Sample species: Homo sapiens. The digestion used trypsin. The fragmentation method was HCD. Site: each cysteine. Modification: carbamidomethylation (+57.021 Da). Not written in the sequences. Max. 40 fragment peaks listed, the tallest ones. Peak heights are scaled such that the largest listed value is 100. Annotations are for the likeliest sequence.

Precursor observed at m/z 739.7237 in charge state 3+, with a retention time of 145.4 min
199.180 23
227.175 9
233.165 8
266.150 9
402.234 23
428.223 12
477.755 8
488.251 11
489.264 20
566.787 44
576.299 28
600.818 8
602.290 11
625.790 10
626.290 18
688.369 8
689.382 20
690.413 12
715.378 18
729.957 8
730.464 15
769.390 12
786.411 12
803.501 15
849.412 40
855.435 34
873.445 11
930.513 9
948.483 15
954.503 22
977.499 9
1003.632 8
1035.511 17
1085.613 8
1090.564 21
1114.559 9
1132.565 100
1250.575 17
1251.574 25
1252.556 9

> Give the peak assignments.
* 1132.565 = y11
* 566.787 = y11²⁺
* 849.412 = y8
* 855.435 = b8-H2O
* 576.299 = y6
* 402.234 = y4
* 954.503 = b9-H2O
* 689.382 = y7
* 489.264 = y5
* 715.378 = b6
* 1035.511 = y10
* 948.483 = y9
* 786.411 = b7
* 769.390 = b7-NH3
* 873.445 = b8
* 488.251 = b4
* 602.290 = b5
* 1114.559 = y11-H2O

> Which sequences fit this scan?
NPYLNLASVLPSVCLSSPASK
Probability: 0.99

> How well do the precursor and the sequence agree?
Theoretical m/z 739.7243; mass error -0.8 ppm.